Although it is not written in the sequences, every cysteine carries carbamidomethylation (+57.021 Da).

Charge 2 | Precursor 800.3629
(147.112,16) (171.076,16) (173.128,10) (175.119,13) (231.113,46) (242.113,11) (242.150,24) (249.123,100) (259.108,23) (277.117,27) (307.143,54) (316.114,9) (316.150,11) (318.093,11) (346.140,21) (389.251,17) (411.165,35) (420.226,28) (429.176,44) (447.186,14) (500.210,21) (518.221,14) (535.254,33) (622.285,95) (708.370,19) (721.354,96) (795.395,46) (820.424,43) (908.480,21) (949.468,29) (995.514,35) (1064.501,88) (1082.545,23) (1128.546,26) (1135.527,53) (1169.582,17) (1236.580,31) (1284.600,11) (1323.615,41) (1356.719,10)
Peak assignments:
y1 +K: 147.112
y2 +C: 307.143
y3 +L: 420.226
y4 +D: 535.254
y5 +S: 622.285
y6 +V: 721.354
y7 +V: 820.424
y8 +E: 949.468
y9 +D: 1064.501
y10 +A: 1135.527
y11 +T: 1236.580
y12 +S: 1323.615
b2 +EF: 277.117
b2-H2O: 259.108
b3-H2O: 346.140
b4-H2O: 447.186
b5-H2O: 518.221
a2: 249.123
internal ADE: 316.114
Proposed peptide: EFSTADEVVSDLCK
Estimated probability: 99%
Modifications: only the fixed ones
Molecular formula: C67H106N16O27S
Calculated mass: 1598.7134 Da
Error: -1.3 ppm
Bond coverage: 12 of 13
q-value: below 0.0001
Protein match: protein-secreting ATPase (B9G79_10890, A0A1Z3N9B2)
Precursor neutral mass: 1598.711 Da
Order not shown by the fragments: E1-F2
Another precursor seems to contribute: LSDDSSSLSGFDLTR/2 at m/z 800.38, with y1 175.119, b3 316.150, y3 389.251, y6 708.370, y7 795.395, y8 908.480, y9 995.514, y10 1082.545, y11 1169.582, y12 1284.600

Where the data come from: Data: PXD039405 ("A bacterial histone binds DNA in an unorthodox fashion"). Proteolysis: trypsin. Fragmentation technique: HCD.